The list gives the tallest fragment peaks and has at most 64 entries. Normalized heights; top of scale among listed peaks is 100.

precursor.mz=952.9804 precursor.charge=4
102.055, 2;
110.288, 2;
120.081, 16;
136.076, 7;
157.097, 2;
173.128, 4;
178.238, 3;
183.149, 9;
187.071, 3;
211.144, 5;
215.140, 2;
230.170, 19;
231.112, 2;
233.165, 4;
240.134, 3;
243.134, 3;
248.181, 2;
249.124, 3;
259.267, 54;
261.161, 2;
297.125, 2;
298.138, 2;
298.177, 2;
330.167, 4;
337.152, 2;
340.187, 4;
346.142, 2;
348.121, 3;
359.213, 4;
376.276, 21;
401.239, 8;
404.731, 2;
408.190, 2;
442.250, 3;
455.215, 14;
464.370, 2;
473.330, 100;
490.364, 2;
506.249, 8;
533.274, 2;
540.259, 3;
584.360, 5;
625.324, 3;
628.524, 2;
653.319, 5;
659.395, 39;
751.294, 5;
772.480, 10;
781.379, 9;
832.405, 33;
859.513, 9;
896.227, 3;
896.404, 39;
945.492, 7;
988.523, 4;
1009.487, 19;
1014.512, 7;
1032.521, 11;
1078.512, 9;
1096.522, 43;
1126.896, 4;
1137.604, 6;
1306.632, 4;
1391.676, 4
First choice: (+229.16)-EM(+15.99)FQDISPIEDFTGNLSLEFIDYSLGEPK(+229.16)
Confidence: confident, 99%
Mods: a TMT 6/10/11-plex tag on the N-terminus, oxidation on M2 and a TMT 6/10/11-plex tag on K29; Precursor mass error: +2.1 ppm; Backbone bonds with an ion: 13 of 28; Source protein: DNA-directed RNA polymerase subunit beta (rpoB, P37870); Location: 47-75; Taxon: Bacillus subtilis; Precursor neutral mass: 3807.892 Da; Order not shown by the fragments: P8-I21, D22-Y23, G26-E27
Explained peaks: imm(E) = 102.055, imm(F) = 120.081, imm(Y) = 136.076, internal PI-CO = 183.149, internal GE = 187.071, internal PI = 211.144, internal IE-CO = 215.140, tag ion = 230.170, internal FT-H2O = 231.112, internal FI-CO = 233.165, internal IE = 243.134, internal FT = 249.124, internal FI = 261.161, internal ISP = 298.177, internal SLE = 330.167, internal PIE = 340.187, b1 = 359.213, y1 = 376.276, b2-CH4SO = 442.250, internal PIED = 455.215, y2 = 473.330, b2 = 506.249, y3-H2O = 584.360, a3 = 625.324, b3 = 653.319, y4 = 659.395, y5 = 772.480, b4 = 781.379, b5-CH4SO = 832.405, y6 = 859.513, b5 = 896.404, b6-CH4SO = 945.492, b6 = 1009.487, b7-CH4SO = 1032.521, b7-H2O = 1078.512, b7 = 1096.522, y8 = 1137.604

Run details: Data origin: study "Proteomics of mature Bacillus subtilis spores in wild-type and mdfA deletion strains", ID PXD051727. Organism(s): Bacillus subtilis PY79. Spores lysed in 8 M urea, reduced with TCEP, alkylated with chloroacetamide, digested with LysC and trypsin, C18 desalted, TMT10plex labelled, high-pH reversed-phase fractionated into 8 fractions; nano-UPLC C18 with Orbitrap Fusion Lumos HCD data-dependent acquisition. Conditions of this sample: strain: PY79; material: mature spores; extract: high pH reversed-phase peptide fraction; fraction: 4. Digestion of the proteins employed trypsin.